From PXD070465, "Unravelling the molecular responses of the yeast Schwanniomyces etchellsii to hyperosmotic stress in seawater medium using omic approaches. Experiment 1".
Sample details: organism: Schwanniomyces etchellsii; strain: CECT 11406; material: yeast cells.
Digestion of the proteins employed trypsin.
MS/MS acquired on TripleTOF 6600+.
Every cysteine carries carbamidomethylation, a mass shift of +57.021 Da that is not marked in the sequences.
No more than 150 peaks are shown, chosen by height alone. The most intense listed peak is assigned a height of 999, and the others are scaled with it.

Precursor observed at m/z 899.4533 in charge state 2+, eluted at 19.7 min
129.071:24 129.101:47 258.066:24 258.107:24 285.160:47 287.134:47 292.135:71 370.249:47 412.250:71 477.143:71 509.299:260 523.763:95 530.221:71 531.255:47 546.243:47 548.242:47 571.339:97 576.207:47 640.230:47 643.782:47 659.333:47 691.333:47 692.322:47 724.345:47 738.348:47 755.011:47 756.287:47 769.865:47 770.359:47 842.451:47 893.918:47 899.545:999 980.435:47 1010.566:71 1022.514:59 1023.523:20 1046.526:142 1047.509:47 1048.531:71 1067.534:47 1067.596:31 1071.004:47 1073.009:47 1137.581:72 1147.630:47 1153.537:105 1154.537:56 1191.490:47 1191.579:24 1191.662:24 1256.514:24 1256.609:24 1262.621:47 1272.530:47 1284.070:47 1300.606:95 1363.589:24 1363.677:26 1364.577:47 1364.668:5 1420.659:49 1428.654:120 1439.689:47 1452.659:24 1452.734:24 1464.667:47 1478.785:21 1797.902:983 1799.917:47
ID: IKQQFCYVCPDIVK
Probability correct: 0.90
Modifications: only the fixed ones | Chemical formula: C81H128N20O22S2 | Mass error: -1.8 ppm | Explained intensity: 30% | Bond coverage: 5 of 13 | Neutral mass: 1796.892 Da | Residues the ladder does not order: I1-Q3, C6-V8, P10-K14
Fragment assignments: [(571.339, "y5"), (1153.537, "y9"), (1300.606, "y10"), (1428.654, "y11"), (370.249, "b3"), (1067.534, "b8"), (129.101, "y1-18"), (769.865, "y12-18^2"), (1797.902, "precursor"), (1154.537, "y9+i")]